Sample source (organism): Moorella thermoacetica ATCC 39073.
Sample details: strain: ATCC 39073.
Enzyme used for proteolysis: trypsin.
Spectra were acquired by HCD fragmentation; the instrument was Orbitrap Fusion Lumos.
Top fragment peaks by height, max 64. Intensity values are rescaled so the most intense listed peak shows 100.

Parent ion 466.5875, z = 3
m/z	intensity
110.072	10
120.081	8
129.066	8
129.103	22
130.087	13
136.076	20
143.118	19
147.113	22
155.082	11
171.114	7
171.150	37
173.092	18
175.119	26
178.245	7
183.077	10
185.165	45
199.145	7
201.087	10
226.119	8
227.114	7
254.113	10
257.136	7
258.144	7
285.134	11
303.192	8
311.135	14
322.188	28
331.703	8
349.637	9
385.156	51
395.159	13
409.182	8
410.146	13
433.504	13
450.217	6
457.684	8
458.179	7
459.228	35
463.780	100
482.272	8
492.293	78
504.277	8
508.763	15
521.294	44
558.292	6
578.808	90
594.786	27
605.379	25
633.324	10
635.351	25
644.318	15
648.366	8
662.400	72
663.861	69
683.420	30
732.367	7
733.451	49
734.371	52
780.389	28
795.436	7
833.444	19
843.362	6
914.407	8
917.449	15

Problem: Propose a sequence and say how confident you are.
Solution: AGLDDSRPLLQGR
Confidence in the match: 0.99

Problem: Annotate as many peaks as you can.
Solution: 175.12 (y1) | 683.42 (y6) | 463.78 (y8++) | 521.29 (y9++) | 578.81 (y10++) | 635.35 (y11++) | 663.86 (y12++) | 129.07 (b2)
Further peaks fit a co-eluting peptide: LVGDVHFESAAQK, charge 3, m/z 467.58; its peaks: 147.11 (y1) | 504.28 (y5) | 633.32 (y6) | 780.39 (y7) | 917.45 (y8)